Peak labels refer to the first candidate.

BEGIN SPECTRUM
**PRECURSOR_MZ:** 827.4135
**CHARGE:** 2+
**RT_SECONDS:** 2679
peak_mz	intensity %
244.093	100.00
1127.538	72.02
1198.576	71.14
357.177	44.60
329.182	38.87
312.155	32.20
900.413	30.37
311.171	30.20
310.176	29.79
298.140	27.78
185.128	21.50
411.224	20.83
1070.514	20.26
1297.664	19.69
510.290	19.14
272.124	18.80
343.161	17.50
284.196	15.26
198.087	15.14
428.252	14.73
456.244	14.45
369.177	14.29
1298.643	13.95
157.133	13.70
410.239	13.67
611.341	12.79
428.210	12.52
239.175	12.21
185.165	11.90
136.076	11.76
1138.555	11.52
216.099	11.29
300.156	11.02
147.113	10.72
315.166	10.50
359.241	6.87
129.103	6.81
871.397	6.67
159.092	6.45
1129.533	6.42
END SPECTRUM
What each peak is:
- y1 +K, 147.113
- y2 +Y, 310.176
- y4 +SI, 510.290
- y5 +T, 611.341
- y7 +C[+57.0215]Q[+0.9840], 900.413
- y9 +GI, 1070.514
- y10 +G, 1127.538
- y11 +A, 1198.576
- b3 +GDA, 244.093
- b4 +L, 357.177
- b5 +V, 456.244
- y1-H2O, 129.103
- a3, 216.099
- a4, 329.182
- a5, 428.252
- internal AL-CO, 157.133
- internal AL, 185.128
- internal ALV, 284.196
- internal DAL, 300.156
- immonium Y, 136.076
Proposed peptides:
1) GDALVAGGIC[+57.0215]Q[+0.9840]TSIYK: near certain, 99%
Mods: carbamidomethylation on C10 and deamidation on Q11
Formula: C71H116N18O25S
Precursor error: +2.7 ppm
Explained intensity: 65%
Cleavages seen: 10 of 15
From protein: S-methylmethionine--homocysteine S-methyltransferase BHMT2 (BHMT2, Q9H2M3)
Organism: Homo sapiens
Observed mass: 1652.812 Da
Order taken from the database: G1-A3, G8-I9, C10-Q11, S13-I14

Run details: Derived from Homo sapiens. Digestion of the proteins employed trypsin. Method used for fragmentation: HCD.